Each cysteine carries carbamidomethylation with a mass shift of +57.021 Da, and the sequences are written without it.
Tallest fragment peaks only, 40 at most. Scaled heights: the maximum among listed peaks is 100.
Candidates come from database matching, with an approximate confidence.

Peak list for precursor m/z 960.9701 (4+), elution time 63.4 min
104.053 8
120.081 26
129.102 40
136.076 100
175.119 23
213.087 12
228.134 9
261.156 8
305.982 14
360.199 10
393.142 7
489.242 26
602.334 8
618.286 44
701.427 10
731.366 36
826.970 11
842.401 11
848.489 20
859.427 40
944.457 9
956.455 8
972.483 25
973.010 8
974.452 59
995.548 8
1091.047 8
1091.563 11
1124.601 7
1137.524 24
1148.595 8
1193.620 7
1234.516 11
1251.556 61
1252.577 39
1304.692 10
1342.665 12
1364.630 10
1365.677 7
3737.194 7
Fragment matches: y(1) 175.119; y(3) 360.199; y(4) 489.242; y(5) 618.286; y(6) 731.366; y(7) 859.427; y(8) 974.452; y(9) 1137.524; y(10) 1251.556; y(11) 1364.630; b(7) 701.427; b(8) 848.489; b(9) 995.548; b(10) 1124.601; b(12) 1342.665; b(17)++ 972.483; b(25)+++ 956.455; y(7)-NH3 842.401; y(10)-NH3 1234.516; b(11)-H2O 1193.620; internal PD 213.087; internal IN 228.134; internal NYD 393.142; internal PYKVN 602.334; immonium M 104.053; immonium F 120.081; immonium Y 136.076
ID: KISATSIFFESMPYKVNPDTGYINYDQLEENAR - 0.99
Mods: none
Precursor error: +4.2 ppm
Backbone bonds with an ion: 16 of 32
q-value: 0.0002
Organism: Homo sapiens
Observed mass: 3839.851 Da

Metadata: Sample: Homo sapiens. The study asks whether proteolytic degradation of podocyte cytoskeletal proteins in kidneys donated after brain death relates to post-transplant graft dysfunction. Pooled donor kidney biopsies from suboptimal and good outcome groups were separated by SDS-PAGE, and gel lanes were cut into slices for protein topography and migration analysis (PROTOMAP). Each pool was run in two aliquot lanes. Sample details: run type: fraction series; material: kidney cortex biopsy, pooled; fraction: gel slice 13. Proteins were cut into peptides with trypsin. Acquisition instrument: Q Exactive HF.